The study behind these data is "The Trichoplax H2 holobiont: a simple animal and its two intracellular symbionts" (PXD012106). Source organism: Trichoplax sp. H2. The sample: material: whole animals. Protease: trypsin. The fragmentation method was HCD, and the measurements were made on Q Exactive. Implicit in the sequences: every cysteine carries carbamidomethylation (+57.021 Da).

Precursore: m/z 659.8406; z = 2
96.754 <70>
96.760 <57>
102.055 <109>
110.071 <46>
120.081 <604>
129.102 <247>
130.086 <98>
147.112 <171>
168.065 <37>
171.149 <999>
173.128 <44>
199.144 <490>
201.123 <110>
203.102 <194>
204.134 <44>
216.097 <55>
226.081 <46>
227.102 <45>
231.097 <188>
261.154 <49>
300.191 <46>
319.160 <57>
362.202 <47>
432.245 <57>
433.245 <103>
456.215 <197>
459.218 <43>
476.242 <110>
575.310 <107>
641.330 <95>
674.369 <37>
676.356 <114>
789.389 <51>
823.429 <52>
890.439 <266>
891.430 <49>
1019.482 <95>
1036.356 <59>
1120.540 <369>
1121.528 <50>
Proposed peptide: VVTETDDAELVK
Assignment confidence: firm
Modified residues: none | Chemical formula: C56H95N13O23 | Theoretical neutral mass: 1317.6664 Da | Explained intensity: 62% | Bonds covered: 6 of 11 | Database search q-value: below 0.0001 | Observed mass: 1317.667 Da | Order not fixed by the main ion series: D7-V11
Annotation:
96.754 <70> [?]
96.760 <57> [?]
102.055 <109> [imm(E)]
110.071 <46> [?]
120.081 <604> [?]
129.102 <247> [y1-H2O]
130.086 <98> [y1-NH3]
147.112 <171> [y1]
168.065 <37> [?]
171.149 <999> [a2]
173.128 <44> [internal-VT-CO]
199.144 <490> [b2]
201.123 <110> [internal-VT]
203.102 <194> [internal-TE-CO]
204.134 <44> [?]
216.097 <55> [?]
226.081 <46> [?]
227.102 <45> [?]
231.097 <188> [internal-TE]
261.154 <49> [?]
300.191 <46> [b3]
319.160 <57> [?]
362.202 <47> [?]
432.245 <57> [?]
433.245 <103> [?]
456.215 <197> [?]
459.218 <43> [?]
476.242 <110> [?]
575.310 <107> [?]
641.330 <95> [?]
674.369 <37> [y6]
676.356 <114> [?]
789.389 <51> [y7]
823.429 <52> [?]
890.439 <266> [y8]
891.430 <49> [?]
1019.482 <95> [y9]
1036.356 <59> [?]
1120.540 <369> [y10]
1121.528 <50> [?]
Probably mixed in: ENDENHEADVFTVNTNK, charge 3, m/z 659.29; its peaks: y2 261.154, y3 362.202, y4 476.242, y5 575.310, y6 676.356, y7 823.429